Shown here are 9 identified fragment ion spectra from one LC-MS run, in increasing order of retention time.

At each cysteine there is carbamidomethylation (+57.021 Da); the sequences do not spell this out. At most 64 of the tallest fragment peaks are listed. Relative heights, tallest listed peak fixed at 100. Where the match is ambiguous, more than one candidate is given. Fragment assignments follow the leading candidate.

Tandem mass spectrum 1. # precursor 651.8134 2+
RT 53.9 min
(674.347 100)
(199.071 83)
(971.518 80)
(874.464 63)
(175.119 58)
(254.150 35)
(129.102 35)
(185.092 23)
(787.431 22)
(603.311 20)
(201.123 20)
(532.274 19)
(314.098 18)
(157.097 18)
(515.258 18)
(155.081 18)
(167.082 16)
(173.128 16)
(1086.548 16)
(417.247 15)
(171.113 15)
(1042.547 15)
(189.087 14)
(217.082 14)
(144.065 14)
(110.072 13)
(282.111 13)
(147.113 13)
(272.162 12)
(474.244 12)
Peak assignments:
157.097 → int(PS-CO)
167.082 → int(PS-H2O)
173.128 → int(SL-CO)
175.119 → y1
185.092 → int(PS)
189.087 → a2
199.071 → b2-H2O
201.123 → int(SL)
217.082 → b2
254.150 → int(SLA-H2O)
272.162 → int(SLA)
314.098 → b3-H2O
417.247 → y3
532.274 → y4
603.311 → y5
674.347 → y6
787.431 → y7
874.464 → y8
971.518 → y9
1086.548 → y10
First choice: DTDPSLAADLER
Match confidence: very strong
Chemical formula: C53H87N15O23
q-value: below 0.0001
Order not fixed by the main ion series: D1-T2, L10-E11

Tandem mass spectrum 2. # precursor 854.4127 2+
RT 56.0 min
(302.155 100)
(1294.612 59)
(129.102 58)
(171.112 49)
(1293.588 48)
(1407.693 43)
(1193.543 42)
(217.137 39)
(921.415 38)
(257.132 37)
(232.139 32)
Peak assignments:
171.112 → b2
232.139 → y2
302.155 → b3
921.415 → y9
1293.588 → y13
First choice: VAMLTGDVDSTAESVGR
Match confidence: strong
Chemical formula: C69H118N20O28S
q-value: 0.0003
Order not fixed by the main ion series: V1-A2, T5-V8, D9-V15, G16-R17

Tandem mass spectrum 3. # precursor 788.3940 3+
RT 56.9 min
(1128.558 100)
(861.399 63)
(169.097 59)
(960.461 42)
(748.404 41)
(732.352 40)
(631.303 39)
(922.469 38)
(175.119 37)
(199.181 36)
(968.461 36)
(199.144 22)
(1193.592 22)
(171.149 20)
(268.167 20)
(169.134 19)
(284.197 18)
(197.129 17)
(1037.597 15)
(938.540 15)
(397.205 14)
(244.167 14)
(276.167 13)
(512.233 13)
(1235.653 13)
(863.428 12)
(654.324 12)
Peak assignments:
169.097 → int(AP)
169.134 → int(PV-CO)
171.149 → a2
175.119 → y1
197.129 → int(PV)
199.144 → b2
268.167 → int(PVA)
276.167 → y2
397.205 → int(EPVA)
512.233 → int(PVADE)
631.303 → y5
732.352 → y6
861.399 → y7
960.461 → y8
968.461 → b9
1128.558 → y10
First choice: VVEEPVADEPVAPAVETPEETR
Match confidence: strong
Chemical formula: C102H163N25O39
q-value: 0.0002
Order not fixed by the main ion series: E3-E9, P10-A12, P13-A14, P18-E20

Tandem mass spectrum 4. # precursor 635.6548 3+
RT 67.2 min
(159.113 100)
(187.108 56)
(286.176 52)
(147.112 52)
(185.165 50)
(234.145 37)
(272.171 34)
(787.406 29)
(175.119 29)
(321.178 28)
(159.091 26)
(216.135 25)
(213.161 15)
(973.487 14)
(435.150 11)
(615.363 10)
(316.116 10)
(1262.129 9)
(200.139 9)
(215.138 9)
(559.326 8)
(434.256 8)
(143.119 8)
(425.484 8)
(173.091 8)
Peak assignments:
159.091 → immonium W
159.113 → a2
175.119 → y1
185.165 → int(VI-CO)
187.108 → b2
213.161 → int(VI)
272.171 → y2
286.176 → b3
435.150 → int(DGFD)
615.363 → y5
787.406 → y7
973.487 → y8
First choice: SVVIVDGFDWGDSQKPR
Match confidence: strong
Chemical formula: C85H129N23O27
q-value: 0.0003
Order not fixed by the main ion series: S1-V2, I4-D9, G11-D12, S13-K15

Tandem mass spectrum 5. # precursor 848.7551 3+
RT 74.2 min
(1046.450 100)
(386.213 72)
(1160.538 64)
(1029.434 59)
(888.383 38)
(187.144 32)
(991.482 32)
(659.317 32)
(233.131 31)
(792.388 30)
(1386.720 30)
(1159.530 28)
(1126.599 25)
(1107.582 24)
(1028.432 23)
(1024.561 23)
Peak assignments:
386.213 → y4
659.317 → y7
888.383 → y9
1024.561 → b9
1028.432 → y11-H2O
1029.434 → y11-NH3
1046.450 → y11
1107.582 → b10-H2O
1159.530 → y12
First choice: IASWRPDVVTLM[+15.9949]IGTNDASDGGPR
Match confidence: strong
Chemical formula: C108H174N32O37S
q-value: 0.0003
Order not fixed by the main ion series: I1-V9, T10-M12, G14-T15, N16-D17, A18-D20, G21-R24

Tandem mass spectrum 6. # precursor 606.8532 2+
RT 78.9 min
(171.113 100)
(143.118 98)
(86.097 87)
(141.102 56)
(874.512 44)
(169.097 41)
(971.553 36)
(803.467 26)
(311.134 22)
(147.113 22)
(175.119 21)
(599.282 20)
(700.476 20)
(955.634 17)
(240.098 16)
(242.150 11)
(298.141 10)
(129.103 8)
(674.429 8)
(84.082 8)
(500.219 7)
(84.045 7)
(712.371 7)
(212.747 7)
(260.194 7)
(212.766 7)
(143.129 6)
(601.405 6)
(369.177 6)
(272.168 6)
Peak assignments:
84.045 → immonium E-H2O
84.082 → immonium K-NH3
86.097 → immonium L/I
129.103 → y1-H2O
141.102 → int(AP-CO)
143.118 → a2
147.113 → y1
169.097 → int(AP)
171.113 → b2
242.150 → b3
260.194 → y2
298.141 → int(PAE)
369.177 → int(APAE)
500.219 → int(PAEAM)
599.282 → int(PAEAMV)
674.429 → y6
803.467 → y7
874.512 → y8
971.553 → y9
First choice: GIAPAEAMVLLK
Match confidence: very strong
Chemical formula: C55H97N13O15S
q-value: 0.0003
Order not fixed by the main ion series: G1-I2, A7-L10

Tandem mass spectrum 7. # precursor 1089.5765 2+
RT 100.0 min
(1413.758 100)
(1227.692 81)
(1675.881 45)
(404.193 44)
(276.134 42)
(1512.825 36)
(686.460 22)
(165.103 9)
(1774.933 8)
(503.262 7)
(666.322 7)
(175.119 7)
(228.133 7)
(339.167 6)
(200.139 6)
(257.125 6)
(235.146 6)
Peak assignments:
175.119 → y1
200.139 → int(QV-CO)
228.133 → int(QV)
257.125 → int(QQ)
276.134 → b2
404.193 → b3
503.262 → b4
666.322 → b5
686.460 → y6
1227.692 → y11
1413.758 → y13
1512.825 → y14
1675.881 → y15
1774.933 → y16
First choice: FQQVYVGEPTVEDTIAILR
Match confidence: strong
Chemical formula: C99H156N24O31
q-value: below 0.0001
Order not fixed by the main ion series: F1-Q2, G7-E8, P9-D13, T14-L18

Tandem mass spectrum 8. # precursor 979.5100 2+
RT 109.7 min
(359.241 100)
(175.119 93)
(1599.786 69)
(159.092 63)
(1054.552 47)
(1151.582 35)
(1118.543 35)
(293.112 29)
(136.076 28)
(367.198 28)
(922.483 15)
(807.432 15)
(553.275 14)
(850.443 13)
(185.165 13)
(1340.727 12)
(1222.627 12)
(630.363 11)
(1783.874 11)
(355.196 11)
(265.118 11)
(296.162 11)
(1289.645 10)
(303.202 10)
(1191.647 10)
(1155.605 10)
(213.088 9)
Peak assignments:
136.076 → immonium Y
159.092 → immonium W
175.119 → y1
296.162 → b3
359.241 → y3
367.198 → b4
553.275 → b5
807.432 → y7
1151.582 → b10
1222.627 → b11
1289.645 → y11-NH3
1599.786 → b14
1783.874 → b16
First choice: [-17.0265]-QALAWVIDRDAYVDIAR
Match confidence: strong
Chemical formula: C89H136N24O26
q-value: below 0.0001
Order not fixed by the main ion series: Q1-L3, V6-D10, Y12-D14, I15-A16

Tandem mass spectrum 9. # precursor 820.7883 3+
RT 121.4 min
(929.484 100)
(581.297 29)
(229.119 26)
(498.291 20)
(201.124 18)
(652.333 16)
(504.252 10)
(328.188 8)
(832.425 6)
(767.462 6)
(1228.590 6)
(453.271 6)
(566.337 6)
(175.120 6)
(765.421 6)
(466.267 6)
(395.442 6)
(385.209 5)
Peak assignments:
175.120 → y1
201.124 → a2
229.119 → b2
328.188 → b3
385.209 → b4
466.267 → int(PPSAL)
498.291 → b5
504.252 → y5
581.297 → int(PPSALD)
767.462 → b8
832.425 → y8
929.484 → y9
First choice: DLVGLVGLPPSALDALPSQLSGGQR
Match confidence: strong
Chemical formula: C108H182N30O35
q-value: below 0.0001
Order not fixed by the main ion series: D1-L2, V6-L8, P9-L16, S18-L20, S21-Q24

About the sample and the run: Biological source: Microbacterium sp. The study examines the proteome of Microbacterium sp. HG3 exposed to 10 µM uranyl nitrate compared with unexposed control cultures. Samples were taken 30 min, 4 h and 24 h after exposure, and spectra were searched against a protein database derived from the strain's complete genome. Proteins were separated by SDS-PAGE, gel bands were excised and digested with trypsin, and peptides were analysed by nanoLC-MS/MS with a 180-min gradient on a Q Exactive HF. The sample: strain: HG3. The protein sample was treated with trypsin for digestion. Spectra from Q Exactive HF.